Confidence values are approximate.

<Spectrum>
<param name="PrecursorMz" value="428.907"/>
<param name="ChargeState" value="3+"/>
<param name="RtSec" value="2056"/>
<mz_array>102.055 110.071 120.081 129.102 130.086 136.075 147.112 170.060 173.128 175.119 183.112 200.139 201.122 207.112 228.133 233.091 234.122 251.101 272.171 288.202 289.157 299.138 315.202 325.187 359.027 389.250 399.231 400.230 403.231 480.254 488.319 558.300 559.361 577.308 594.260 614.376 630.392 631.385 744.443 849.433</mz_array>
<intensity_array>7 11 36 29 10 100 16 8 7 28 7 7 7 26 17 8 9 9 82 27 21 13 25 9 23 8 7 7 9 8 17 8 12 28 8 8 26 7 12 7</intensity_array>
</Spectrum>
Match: IREPETMLPAK
Conf.: probable
PTMs: none
Elemental formula: C56H97N15O17S
Monoisotopic mass: 1283.6908 Da
Explained intensity: 19%
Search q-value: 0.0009
Observed mass: 1283.699 Da
Order not fixed by the main ion series: I1-E3, P4-L8, P9-A10
Annotated peaks:
* 129.102 = y(1)-H2O
* 577.308 = y(10)-H2O++
* 315.202 = y(3)
* 147.112 = y(1)
* 130.086 = y(1)-NH3
* 200.139 = y(2)-H2O
* 201.122 = y(2)-NH3
* 102.055 = imm. E
* 399.231 = b(3)

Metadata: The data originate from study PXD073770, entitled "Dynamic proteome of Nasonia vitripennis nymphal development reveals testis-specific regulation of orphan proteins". Sample from Nasonia vitripennis. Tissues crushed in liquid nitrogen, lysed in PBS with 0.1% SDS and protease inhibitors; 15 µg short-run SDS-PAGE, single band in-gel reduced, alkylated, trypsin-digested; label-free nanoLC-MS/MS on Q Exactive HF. The proteins had been digested by trypsin. Source instrument: Q Exactive HF.